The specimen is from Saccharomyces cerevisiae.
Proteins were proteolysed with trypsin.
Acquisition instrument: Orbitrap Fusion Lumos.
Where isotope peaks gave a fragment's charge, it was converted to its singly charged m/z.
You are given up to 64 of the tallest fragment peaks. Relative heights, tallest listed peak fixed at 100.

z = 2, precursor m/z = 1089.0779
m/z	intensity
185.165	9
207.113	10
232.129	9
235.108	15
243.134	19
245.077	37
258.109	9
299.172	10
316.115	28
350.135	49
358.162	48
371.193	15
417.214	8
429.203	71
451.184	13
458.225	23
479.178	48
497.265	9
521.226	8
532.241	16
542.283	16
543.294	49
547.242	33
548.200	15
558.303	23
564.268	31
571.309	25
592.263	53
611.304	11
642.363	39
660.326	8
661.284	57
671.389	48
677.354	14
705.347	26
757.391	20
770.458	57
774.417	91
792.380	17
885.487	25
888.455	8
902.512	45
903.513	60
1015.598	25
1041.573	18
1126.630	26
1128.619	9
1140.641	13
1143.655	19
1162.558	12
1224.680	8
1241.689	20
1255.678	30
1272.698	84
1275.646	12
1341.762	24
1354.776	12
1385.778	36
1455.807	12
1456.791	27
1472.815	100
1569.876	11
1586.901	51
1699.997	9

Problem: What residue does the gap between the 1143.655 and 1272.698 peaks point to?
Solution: The separation is 129.043, consistent with glutamate (E) at residue mass 129.043.

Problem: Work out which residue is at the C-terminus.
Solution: Asparagine, i.e. N.

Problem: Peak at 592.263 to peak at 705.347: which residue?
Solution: Gap 113.084: leucine or isoleucine (L/I), residue mass 113.084.

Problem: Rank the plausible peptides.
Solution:
1. YADELLSIEQIKPFGQLVN, probability 0.99

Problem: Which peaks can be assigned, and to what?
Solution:
* 207.113 = a2
* 232.129 = y2
* 235.108 = b2
* 243.134 = EL internal
* 245.077 = DE internal
* 258.109 = EQ internal
* 299.172 = GQL internal
* 316.115 = ADE internal
* 350.135 = b3
* 358.162 = DEL internal
* 371.193 = IEQ internal
* 451.184 = a4
* 458.225 = SIEQ internal
* 479.178 = b4
* 543.294 = PFGQL internal
* 564.268 = a5
* 592.263 = b5
* 642.363 = PFGQLV internal
* 677.354 = a6
* 705.347 = b6
* 757.391 = y7-17
* 774.417 = y7
* 792.380 = b7
* 885.487 = y8-17
* 902.512 = y8
* 1015.598 = y9
* 1126.630 = y10-17
* 1143.655 = y10
* 1162.558 = b10
* 1255.678 = y11-17
* 1272.698 = y11
* 1275.646 = b11
* 1385.778 = y12
* 1472.815 = y13

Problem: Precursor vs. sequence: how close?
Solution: With a calculated m/z of 1089.0781, the error comes to -0.2 ppm.

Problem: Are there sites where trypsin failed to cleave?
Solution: No missed cleavages.

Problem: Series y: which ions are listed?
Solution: y2, y7, y8, y9, y10, y11, y12 and y13.

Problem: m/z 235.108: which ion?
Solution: The peak at m/z 235.108 is the ion b2, which here means the first 2 residues (YA), charge 1+.